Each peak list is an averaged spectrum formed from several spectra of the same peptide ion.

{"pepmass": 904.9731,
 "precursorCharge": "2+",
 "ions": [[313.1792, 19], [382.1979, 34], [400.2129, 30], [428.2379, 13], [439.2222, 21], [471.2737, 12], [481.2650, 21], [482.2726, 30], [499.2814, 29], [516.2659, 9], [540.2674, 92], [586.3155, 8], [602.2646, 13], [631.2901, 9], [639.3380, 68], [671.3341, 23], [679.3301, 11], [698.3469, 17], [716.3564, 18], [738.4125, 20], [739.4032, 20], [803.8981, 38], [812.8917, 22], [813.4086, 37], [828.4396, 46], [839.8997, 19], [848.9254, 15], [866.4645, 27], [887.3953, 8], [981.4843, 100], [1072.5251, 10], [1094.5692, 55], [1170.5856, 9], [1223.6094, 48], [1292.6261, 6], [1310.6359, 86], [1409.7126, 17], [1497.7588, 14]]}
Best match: IAQSVSELDQVVTTYR
Confidence: 0.99
Modified residues: none
Calculated monoisotopic mass: 1807.9316 Da
Bonds covered: 12 of 15
Residues whose order the peaks leave open: I1-A2, T14-R16
Assignments:
  313.1792 b3+
  382.1979 b4-H2O+
  400.2129 b4+
  428.2379 int QVVT
  439.2222 y3+
  481.2650 b5-H2O+
  499.2814 b5+
  540.2674 y4+
  586.3155 b6+
  639.3380 y5+
  738.4125 y6+
  803.8981 y14-H2O++
  812.8917 y14++
  828.4396 b8+
  839.8997 y15-NH3++
  866.4645 y7+
  981.4843 y8+
  1094.5692 y9+
  1170.5856 b11+
  1223.6094 y10+
  1292.6261 y11-H2O+
  1310.6359 y11+
  1409.7126 y12+

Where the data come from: The sample was obtained from Zea mays. Fragmentation type: CID.